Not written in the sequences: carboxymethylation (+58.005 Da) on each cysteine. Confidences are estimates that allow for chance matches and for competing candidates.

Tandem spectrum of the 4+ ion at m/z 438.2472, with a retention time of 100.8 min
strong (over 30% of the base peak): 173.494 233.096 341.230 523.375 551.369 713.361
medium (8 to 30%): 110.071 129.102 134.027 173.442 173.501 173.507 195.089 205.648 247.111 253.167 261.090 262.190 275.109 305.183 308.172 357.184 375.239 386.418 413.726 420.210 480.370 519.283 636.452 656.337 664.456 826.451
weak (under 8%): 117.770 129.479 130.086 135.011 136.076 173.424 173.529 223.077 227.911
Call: LRAPIICVLGHVDTGK
Match confidence: 99%
Modifications: only the fixed ones; Bond coverage: 9 of 15; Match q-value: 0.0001; Protein match: Eukaryotic translation initiation factor 5B (EIF5B, O60841); Location: 629-644
Interpreted peaks:
  305.18 y3 +TGK
  420.21 y4 +D
  519.28 y5 +V
  656.34 y6 +H
  713.36 y7 +G
  357.18 y7^2
  826.45 y8 +L
  413.73 y8^2
  341.23 b3 +LRA
  551.37 b5 +PI
  664.46 b6 +I
  129.10 y1-H2O
  130.09 y1-NH3
  253.17 b2-NH3
  523.38 a5
  195.09 GH internal
  233.10 CV-CO internal
  247.11 IC-CO internal
  261.09 CV internal
  275.11 IC internal
  308.17 LGH internal
  110.07 H immonium

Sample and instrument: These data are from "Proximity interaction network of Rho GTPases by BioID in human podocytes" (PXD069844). Taxon: Homo sapiens. The sample: material: immortalized podocytes, streptavidin pulldown. Digestion was done with trypsin. MS used: Orbitrap Fusion.